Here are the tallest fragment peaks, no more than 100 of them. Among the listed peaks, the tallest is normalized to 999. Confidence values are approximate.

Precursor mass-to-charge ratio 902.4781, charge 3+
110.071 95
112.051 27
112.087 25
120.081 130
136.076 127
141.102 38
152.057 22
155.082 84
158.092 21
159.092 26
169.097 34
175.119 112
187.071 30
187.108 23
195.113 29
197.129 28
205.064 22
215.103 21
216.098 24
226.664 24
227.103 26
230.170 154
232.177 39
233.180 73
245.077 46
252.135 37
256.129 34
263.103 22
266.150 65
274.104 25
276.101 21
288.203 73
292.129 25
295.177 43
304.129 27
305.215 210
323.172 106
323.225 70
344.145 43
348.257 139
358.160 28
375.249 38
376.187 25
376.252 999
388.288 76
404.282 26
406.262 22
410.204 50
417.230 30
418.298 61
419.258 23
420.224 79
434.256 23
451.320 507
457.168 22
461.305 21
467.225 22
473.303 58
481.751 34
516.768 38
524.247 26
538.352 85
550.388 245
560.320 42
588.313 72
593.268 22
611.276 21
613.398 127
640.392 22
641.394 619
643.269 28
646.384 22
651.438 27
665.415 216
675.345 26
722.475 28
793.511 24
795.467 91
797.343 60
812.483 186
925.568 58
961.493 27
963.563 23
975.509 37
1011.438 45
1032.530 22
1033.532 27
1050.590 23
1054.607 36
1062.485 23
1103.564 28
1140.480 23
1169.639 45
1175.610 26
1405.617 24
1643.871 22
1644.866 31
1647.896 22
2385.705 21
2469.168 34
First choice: (+304.21)-APPAPGPASGGSGEVDELFDVK(+304.21) (confident, 99%)
Molecular formula: C108[13C]14H191N25[15N]4O39; Calculated monoisotopic mass: 2704.4205 Da; Share of listed intensity explained: 66%; Bond coverage: 13 of 21; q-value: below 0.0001; Species: Homo sapiens; Precursor neutral mass: 2704.412 Da; Residues the ladder does not order: P3-A4, P5-G6, P7-A8, G10-V15
Ions assigned: F immonium = 120.081, internal-PA-CO = 141.102, internal-PG = 155.082, internal-PA = 169.097, internal-GE = 187.071, internal-VD-CO = 187.108, internal-PP = 195.113, internal-VD = 215.103, internal-ASG = 216.098, internal-DE = 245.077, internal-PGP = 252.135, internal-PAS = 256.129, internal-FD = 263.103, internal-PPA = 266.150, internal-SGE = 274.104, tag ion = 305.215, internal-PAPG = 323.172, internal-EVD = 344.145, a1 = 348.257, internal-DEL = 358.160, internal-LFD = 376.187, b1 = 376.252, internal-PGPAS = 410.204, internal-PPAPG = 420.224, y1 = 451.320, internal-PGPASG = 467.225, b2 = 473.303, y2 = 550.388, a4 = 613.398, b4 = 641.394, y3 = 665.415, b6 = 795.467, y4 = 812.483, y5 = 925.568, b8 = 963.563, b9 = 1050.590, y6 = 1054.607, y7 = 1169.639

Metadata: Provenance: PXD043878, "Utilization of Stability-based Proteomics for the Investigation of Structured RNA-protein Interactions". The sample is from Homo sapiens. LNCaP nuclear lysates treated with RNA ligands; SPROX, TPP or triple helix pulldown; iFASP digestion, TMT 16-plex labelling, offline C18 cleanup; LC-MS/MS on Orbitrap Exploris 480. Conditions of this sample: strain: LNCaP; material: nuclear lysate. The proteins underwent trypsin digestion. The mass spectrometer used was Orbitrap Exploris 480, with HCD as the fragmentation method.